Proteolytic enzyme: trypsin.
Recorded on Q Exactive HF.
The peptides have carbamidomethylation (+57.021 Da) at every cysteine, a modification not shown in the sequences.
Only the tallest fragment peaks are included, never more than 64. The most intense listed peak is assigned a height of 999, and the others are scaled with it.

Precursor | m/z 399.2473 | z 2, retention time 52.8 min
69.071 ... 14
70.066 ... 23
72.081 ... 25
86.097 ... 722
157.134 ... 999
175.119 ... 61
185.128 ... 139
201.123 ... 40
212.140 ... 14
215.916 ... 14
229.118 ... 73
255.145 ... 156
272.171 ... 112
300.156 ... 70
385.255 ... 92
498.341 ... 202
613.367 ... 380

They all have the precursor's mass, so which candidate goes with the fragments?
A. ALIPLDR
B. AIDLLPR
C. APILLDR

B
Match counts for b and y ions: 3 for A, 7 for B and 1 for C.

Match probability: 0.99
Assigned peaks:
y1 175.12
y2 272.17
y3 385.26
y4 498.34
y5 613.37
b2 185.13
b3 300.16
y2-NH3 255.15
a2 157.13
int(ID-CO) 201.12
int(ID) 229.12
imm(P) 70.07
imm(L/I) 86.10